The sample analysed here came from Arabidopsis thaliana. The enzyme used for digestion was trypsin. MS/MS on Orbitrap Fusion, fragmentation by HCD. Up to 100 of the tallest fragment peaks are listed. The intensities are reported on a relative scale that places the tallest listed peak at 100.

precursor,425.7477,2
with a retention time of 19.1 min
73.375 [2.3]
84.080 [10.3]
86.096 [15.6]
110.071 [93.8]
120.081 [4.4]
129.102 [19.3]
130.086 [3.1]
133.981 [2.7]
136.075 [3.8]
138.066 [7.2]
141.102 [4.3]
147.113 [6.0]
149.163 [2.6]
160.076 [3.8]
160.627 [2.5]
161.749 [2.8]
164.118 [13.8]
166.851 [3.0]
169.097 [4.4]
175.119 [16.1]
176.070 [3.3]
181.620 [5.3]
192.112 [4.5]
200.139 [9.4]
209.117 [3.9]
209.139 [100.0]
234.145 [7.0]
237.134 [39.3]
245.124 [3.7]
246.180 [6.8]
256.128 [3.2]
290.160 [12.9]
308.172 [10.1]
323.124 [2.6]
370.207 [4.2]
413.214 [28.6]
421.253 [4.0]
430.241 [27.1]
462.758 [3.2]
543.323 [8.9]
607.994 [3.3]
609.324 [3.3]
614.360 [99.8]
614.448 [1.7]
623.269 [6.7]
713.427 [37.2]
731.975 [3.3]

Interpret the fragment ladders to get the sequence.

Precursor m/z = 425.7477, charge = 2+, neutral mass = 849.481 Da.

The y ladder begins at 19.018 (water plus a proton) and is read from the C-terminus:
y1 175.119: +156.101 = R
y? 430.241: +255.122 = an unresolved gap
y? 543.323: +113.082 = L/I
y? 614.360: +71.037 = A
y? 713.427: +99.067 = V
Whole peptide (MH+) minus the last y ion: 137.06 = H

Here is the b series, read from the N-terminus and starting from a proton (1.007):
b2 237.134: +236.127 = a gap that may be H + V (this step gives no order)
b3 308.172: +71.038 = A
b4 421.253: +113.081 = L/I

The steps fix HVAL[255.122]R, where a mass stands for residues that they leave open. L = Leu or Ile.

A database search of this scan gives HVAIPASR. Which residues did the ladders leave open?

255.122 = PAS (calculated 255.122)
Whole peptide: calculated 849.482 Da, measured 849.481.

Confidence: very high
Fragment ions: 86.096 -> immonium L/I, 110.071 -> immonium H, 141.102 -> internal PA-CO, 169.097 -> internal PA, 175.119 -> y1, 209.139 -> a2, 237.134 -> b2, 245.124 -> y2-NH3, 256.128 -> internal PAS, 290.160 -> b3-H2O, 308.172 -> b3, 413.214 -> y4-NH3, 421.253 -> b4, 430.241 -> y4, 543.323 -> y5, 614.360 -> y6, 713.427 -> y7